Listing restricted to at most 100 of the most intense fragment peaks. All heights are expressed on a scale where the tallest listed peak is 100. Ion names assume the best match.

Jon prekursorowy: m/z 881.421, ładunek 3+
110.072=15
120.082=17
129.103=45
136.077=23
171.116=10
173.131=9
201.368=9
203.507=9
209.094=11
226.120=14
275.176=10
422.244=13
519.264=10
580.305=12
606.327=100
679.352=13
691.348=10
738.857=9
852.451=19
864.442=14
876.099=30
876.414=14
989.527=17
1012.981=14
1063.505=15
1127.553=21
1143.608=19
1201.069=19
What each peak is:
* 110.072 = imm. H
* 120.082 = imm. F
* 136.077 = imm. Y
* 226.120 = b2-NH3
* 519.264 = b4
* 691.348 = b6
* 852.451 = y8
* 989.527 = y9
Matches:
- NKFETAQNYANDAWHSATSFLAR (0.60)

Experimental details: Recorded for this sample: material: cells; genotype: wild type; treatment: electron donor: methanol; dose: 20 mM; medium: sulfate basal medium with cobalt and vitamin B12; time: mid-exponential phase. Enzymatic digestion was performed using trypsin. These are HCD spectra acquired on Orbitrap Exploris 480.